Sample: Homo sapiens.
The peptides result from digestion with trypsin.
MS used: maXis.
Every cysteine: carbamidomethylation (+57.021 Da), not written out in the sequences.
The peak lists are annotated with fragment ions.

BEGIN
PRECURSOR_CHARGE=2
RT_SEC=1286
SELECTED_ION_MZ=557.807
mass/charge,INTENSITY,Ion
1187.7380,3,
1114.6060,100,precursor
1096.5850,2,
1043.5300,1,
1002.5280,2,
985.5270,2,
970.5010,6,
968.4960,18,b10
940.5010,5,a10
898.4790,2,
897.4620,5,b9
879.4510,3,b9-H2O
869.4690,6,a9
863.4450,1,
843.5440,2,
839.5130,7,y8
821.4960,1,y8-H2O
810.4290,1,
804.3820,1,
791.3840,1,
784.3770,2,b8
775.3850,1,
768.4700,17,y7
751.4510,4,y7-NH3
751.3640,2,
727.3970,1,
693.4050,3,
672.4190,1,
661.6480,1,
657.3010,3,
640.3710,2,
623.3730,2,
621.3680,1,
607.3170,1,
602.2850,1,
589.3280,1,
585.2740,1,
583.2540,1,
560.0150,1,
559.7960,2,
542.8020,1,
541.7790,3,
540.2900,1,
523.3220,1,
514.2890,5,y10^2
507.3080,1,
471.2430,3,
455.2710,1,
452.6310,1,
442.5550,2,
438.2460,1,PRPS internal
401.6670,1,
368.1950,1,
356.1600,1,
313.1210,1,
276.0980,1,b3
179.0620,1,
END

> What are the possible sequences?
SGMAPRPSLAK
Probability correct: 99%